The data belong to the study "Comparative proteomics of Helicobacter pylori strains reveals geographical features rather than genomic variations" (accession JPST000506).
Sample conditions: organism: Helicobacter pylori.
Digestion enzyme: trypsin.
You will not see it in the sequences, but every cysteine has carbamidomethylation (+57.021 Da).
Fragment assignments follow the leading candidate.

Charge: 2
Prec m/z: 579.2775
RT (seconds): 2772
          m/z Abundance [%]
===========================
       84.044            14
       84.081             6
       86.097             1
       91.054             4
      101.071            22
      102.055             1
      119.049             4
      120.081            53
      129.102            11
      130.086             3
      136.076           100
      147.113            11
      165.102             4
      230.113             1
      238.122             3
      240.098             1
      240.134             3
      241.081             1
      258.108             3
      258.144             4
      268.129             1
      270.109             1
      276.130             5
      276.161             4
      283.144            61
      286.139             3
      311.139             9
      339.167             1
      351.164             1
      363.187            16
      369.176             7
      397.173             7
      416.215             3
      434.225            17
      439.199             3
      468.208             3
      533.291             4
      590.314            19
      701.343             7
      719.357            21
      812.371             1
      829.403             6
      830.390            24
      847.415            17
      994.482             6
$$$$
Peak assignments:
- y1, 147.113
- y3, 363.187
- y4, 434.225
- y5, 533.291
- y6, 590.314
- y7, 719.357
- y8, 847.415
- y9, 994.482
- b2, 311.139
- b3, 439.199
- y1-H2O, 129.102
- y1-NH3, 130.086
- y2-H2O, 258.144
- y4-H2O, 416.215
- y7-H2O, 701.343
- y8-H2O, 829.403
- y8-NH3, 830.390
- a2, 283.144
- int. QE-CO, 230.113
- int. QE-H2O, 240.098
- int. QE, 258.108
- int. EGV-H2O, 268.129
- int. EGV, 286.139
- imm. E-H2O, 84.044
- imm. K-NH3, 84.081
- imm. Q, 101.071
- imm. E, 102.055
- imm. F, 120.081
- imm. Y, 136.076
Leading candidate: YFQEGVASEK
Estimated probability: 0.99
Modifications: none; Calculated mass: 1156.5401 Da; Precursor error: +0.3 ppm; Intensity explained: 90%; Bonds covered: 8 of 9; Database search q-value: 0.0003; Measured neutral mass: 1156.540 Da; Order not shown by the fragments: S8-E9